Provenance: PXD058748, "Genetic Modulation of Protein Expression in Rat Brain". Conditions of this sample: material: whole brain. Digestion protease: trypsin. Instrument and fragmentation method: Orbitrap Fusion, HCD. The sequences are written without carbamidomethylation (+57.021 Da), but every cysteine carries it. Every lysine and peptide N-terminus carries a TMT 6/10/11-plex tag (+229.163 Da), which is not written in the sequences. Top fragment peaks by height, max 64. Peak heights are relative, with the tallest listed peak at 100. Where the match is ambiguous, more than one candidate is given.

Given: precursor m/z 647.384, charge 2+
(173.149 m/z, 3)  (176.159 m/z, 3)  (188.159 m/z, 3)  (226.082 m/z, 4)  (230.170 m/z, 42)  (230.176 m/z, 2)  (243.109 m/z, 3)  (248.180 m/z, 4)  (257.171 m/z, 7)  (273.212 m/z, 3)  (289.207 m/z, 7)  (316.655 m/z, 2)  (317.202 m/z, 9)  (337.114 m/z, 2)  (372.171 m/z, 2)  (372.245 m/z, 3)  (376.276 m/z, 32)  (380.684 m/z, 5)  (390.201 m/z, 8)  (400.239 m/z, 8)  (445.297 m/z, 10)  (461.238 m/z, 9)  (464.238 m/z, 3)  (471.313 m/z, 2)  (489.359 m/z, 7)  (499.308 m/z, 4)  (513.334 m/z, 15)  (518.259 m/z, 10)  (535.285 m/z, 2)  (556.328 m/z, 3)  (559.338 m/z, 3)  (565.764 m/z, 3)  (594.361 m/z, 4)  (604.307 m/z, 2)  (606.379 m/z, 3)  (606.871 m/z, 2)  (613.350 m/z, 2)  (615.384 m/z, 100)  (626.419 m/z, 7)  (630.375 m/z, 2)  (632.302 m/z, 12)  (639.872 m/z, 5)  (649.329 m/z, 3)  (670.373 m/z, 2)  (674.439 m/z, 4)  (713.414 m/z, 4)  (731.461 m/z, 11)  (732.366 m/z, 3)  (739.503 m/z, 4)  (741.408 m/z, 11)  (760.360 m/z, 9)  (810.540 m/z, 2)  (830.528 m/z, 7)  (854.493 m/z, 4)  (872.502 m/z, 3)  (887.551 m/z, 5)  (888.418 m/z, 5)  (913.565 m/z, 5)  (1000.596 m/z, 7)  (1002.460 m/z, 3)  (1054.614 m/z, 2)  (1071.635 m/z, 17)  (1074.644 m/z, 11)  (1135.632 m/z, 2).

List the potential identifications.
SM[+15.9949]VGGQLK - confident

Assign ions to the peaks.
376.276 -> y1 +K; 489.359 -> y2 +L; 674.439 -> y4 +GQ; 731.461 -> y5 +G; 830.528 -> y6 +V; 317.202 -> b1 +S; 464.238 -> b2 +M[+15.9949]; 913.565 -> y7-CH4SO; 400.239 -> b2-CH4SO; 499.308 -> b3-CH4SO; 556.328 -> b4-CH4SO; 613.350 -> b5-CH4SO; 741.408 -> b6-CH4SO; 854.493 -> b7-CH4SO; 289.207 -> a1; 615.384 -> prec-CH4SO++; 230.170 -> cleaved tag

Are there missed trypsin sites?
No missed cleavages.

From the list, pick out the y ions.
y1, y2, y4, y5 and y6.

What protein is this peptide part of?
Complexin 3 (Cplx3, D4ABY0), residues 7 to 14.